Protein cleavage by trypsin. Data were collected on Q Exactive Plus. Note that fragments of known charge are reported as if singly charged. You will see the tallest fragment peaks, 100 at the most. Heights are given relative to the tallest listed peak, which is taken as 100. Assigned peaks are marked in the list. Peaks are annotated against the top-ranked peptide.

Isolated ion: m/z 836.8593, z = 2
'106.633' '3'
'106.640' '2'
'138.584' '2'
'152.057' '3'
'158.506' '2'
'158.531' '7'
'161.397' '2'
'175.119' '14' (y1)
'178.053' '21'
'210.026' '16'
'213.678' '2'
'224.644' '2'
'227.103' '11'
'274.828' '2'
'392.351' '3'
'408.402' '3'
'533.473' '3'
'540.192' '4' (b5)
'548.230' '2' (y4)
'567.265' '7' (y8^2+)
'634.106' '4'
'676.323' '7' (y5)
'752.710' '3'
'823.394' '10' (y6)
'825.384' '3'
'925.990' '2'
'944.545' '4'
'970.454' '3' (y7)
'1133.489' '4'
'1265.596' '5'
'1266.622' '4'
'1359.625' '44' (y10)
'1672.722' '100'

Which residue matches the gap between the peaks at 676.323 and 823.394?
The separation is 147.071, consistent with phenylalanine (F) at residue mass 147.068.

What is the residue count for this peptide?
Its length is 13 residues.

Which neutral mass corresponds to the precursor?
1671.704 Da, which is the difference m/z − 1.00728 multiplied by 2.

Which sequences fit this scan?
#1 [Gln->pyro-Glu]-QSDPEYFFKEEDR 0.99

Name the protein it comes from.
Tyrosine--tRNA ligase (tyrS, P0AGK0), residues 391 to 403.